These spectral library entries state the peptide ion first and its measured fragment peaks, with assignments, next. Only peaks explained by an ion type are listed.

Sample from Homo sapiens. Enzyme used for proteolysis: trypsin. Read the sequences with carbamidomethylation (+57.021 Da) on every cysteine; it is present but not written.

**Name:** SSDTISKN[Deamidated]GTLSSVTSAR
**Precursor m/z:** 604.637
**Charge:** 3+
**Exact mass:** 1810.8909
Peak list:
{147.076, 23} a2;{175.071, 21} b2;{175.119, 25} y1;{434.235, 67} y4;{533.304, 30} y5;{620.335, 53} y6;
{689.350, 18} y7-H2O;{707.369, 100} y7;{974.449, 20} b10-H2O;{992.456, 19} b10;{1093.542, 24} y11;{1637.822, 18} y16
$$$$
P(correct): 90%

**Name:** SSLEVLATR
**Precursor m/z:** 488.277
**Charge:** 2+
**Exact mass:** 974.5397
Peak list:
{147.076, 17} a2;{158.093, 6} y1-NH3;{173.128, 13} int(SL-CO);{175.071, 11} b2;{175.119, 40} y1;{201.124, 14} int(SL);
{215.139, 20} int(LE-CO);{243.134, 29} int(LE);{259.142, 6} y2-NH3;{270.144, 26} b3-H2O;{276.164, 10} y2;{288.157, 4} b3;
{329.193, 10} y3-H2O;{330.176, 4} y3-NH3;{342.205, 5} int(LEV);{347.203, 22} y3;{417.197, 8} b4;{460.288, 50} y4;
{559.356, 77} y5;{688.399, 100} y6;{801.482, 36} y7
$$$$
P(correct): 99%

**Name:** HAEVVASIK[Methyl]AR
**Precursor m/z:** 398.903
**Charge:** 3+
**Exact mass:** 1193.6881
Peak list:
{158.092, 2} y1-NH3;{173.092, 9} int(AE-CO);{175.119, 15} y1;{181.108, 18} a2;{183.113, 2} int(SI-H2O);{199.143, 3} int(VV);
{201.087, 20} int(AE);{201.122, 9} int(SI);{209.103, 19} b2;{229.118, 4} int(EV);{246.156, 5} y2;{251.179, 4} y4 2+;
{294.695, 7} y5 2+;{300.155, 10} int(AEV);{320.135, 3} b3-H2O;{338.146, 9} b3;{388.267, 12} y3;{437.214, 23} b4;
{501.347, 7} y4;{536.282, 10} b5;{588.383, 27} y5;{659.420, 54} y6;{676.341, 2} b7-H2O;{758.487, 48} y7;
{857.555, 21} y8;{968.592, 9} y9-H2O;{986.596, 18} y9;{1057.637, 33} y10;{1194.695, 100} precursor
$$$$
P(correct): 90%

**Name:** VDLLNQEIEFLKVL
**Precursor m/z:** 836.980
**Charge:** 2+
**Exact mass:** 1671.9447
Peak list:
{187.108, 15} a2;{201.124, 15} int(DL-CO);{215.102, 49} b2;{228.134, 14} int(LN);{229.118, 12} int(DL);{231.170, 15} y2;
{242.186, 26} int(LK);{243.109, 16} int(NQ);{277.118, 13} int(EF);{328.187, 100} b3;{342.202, 23} int(DLL);{359.265, 60} y3;
{390.201, 16} int(IEF);{472.349, 11} y4;{485.236, 18} int(LNQE);{488.325, 11} int(FLKV);{619.416, 17} y5;{748.456, 12} y6;
{795.392, 18} b7-NH3;{812.418, 27} b7;{1037.521, 12} b9-NH3;{1232.693, 56} y10;{1345.775, 26} y11
$$$$
P(correct): 99%